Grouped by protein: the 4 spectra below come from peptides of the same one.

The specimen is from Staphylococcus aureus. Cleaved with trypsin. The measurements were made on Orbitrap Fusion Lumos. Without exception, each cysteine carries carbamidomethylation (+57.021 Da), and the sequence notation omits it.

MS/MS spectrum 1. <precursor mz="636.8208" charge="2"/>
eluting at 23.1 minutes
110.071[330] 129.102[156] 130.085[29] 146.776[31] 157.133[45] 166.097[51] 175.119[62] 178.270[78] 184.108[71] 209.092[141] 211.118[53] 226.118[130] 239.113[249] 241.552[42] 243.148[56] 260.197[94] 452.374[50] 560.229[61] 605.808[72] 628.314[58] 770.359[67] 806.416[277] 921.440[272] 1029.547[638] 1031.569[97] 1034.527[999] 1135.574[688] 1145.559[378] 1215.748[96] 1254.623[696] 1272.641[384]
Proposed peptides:
* HTLDFQEQVR [99%]
Interpreted peaks: 175.119 [y1] | 806.416 [y6] | 921.440 [y7] | 1034.527 [y8] | 1135.574 [y9] | 239.113 [b2] | 211.118 [a2] | 1272.641 [prec] | 110.071 [Imm-H]

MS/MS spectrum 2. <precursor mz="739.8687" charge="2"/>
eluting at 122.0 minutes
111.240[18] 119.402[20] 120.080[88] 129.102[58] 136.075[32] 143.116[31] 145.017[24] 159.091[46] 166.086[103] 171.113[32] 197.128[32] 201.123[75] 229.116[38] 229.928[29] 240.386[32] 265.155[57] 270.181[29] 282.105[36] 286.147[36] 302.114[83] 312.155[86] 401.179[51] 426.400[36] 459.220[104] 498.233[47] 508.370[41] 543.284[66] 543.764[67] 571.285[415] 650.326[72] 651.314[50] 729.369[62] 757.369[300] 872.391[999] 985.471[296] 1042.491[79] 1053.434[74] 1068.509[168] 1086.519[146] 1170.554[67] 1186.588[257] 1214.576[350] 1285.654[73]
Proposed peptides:
* REDAVWDLTQVF [99%]
Interpreted peaks: 166.086 [y1] | 265.155 [y2] | 286.147 [b2] | 401.179 [b3] | 571.285 [b5] | 757.369 [b6] | 872.391 [b7] | 985.471 [b8] | 1086.519 [b9] | 543.764 [b9^2] | 1214.576 [b10] | 1068.509 [b9-18] | 729.369 [a6] | 1186.588 [a10] | 143.116 [int(AV-28)] | 171.113 [int(AV)] | 302.114 [int(WD)] | 120.080 [Imm-F] | 159.091 [Imm-W]

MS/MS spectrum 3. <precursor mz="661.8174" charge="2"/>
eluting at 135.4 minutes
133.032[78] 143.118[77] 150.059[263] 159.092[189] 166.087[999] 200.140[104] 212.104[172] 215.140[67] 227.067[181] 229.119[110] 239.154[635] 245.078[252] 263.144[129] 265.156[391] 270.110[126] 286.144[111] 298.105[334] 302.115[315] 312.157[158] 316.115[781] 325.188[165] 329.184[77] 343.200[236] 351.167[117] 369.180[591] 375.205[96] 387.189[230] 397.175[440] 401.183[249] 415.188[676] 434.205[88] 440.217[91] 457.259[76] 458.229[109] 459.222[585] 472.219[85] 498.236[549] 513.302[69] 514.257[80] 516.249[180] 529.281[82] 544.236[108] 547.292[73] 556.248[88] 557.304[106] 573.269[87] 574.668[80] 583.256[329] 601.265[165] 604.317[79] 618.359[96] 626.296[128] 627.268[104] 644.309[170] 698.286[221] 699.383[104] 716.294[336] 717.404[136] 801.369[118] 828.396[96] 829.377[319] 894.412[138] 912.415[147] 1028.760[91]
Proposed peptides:
* EDAVWDLTQVF [99%]
Interpreted peaks: 166.087 [y1] | 265.156 [y2] | 245.078 [b2] | 316.115 [b3] | 415.188 [b4] | 601.265 [b5] | 716.294 [b6] | 829.377 [b7] | 375.205 [y3-18] | 227.067 [b2-18] | 298.105 [b3-18] | 397.175 [b4-18] | 583.256 [b5-18] | 698.286 [b6-18] | 912.415 [b8-18] | 387.189 [a4] | 573.269 [a5] | 215.140 [int(LT)] | 229.119 [int(DL)] | 302.115 [int(WD)] | 325.188 [int(LTQ-18)] | 329.184 [int(TQV)] | 343.200 [int(LTQ)] | 401.183 [int(VWD)] | 458.229 [int(DLTQ)] | 472.219 [int(DAVW)] | 516.249 [int(WDLT)] | 159.092 [Imm-W]

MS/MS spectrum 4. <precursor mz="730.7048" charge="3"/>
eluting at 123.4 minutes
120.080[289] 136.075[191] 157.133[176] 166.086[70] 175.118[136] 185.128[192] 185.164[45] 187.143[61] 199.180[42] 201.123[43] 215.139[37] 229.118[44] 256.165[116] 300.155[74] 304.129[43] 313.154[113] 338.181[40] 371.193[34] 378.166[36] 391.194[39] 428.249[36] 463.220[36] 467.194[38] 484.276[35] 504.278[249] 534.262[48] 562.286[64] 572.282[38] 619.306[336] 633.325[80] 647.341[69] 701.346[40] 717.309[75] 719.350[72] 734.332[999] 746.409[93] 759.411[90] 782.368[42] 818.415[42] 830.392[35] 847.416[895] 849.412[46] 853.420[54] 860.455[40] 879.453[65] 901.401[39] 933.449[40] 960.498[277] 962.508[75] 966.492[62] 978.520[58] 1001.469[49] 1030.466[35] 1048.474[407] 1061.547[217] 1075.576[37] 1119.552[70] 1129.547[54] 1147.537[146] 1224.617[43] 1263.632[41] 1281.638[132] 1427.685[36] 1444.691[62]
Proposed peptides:
* ALALDYVYGYTIIN[+0.9840]DITDR [99%]
Interpreted peaks: 175.118 [y1] | 391.194 [y3] | 504.278 [y4] | 619.306 [y5] | 734.332 [y6] | 847.416 [y7] | 960.498 [y8] | 1061.547 [y9] | 1224.617 [y10] | 1281.638 [y11] | 1444.691 [y12] | 185.128 [b2] | 256.165 [b3] | 484.276 [b5] | 647.341 [b6] | 746.409 [b7] | 966.492 [b9] | 1129.547 [b10] | 717.309 [y6-17] | 830.392 [y7-17] | 1263.632 [y11-18] | 1427.685 [y12-17] | 157.133 [a2] | 187.143 [int(TI-28)] | 201.123 [int(LD-28)] | 215.139 [int(TI)] | 229.118 [int(LD)] | 300.155 [int(ALD)] | 378.166 [int(DYV)] | 463.220 [int(ALDY)] | 136.075 [Imm-Y]

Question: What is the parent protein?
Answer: Uncharacterized protein SAV0968 (SAV0968, Q99VC2).

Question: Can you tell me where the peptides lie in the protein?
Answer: REDAVWDLTQVF (20-31), EDAVWDLTQVF (21-31), HTLDFQEQVR (52-61), ALALDYVYGYTIINDITDR (163-181).

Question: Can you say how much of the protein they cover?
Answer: Coverage: 41 of 300 residues, 14%.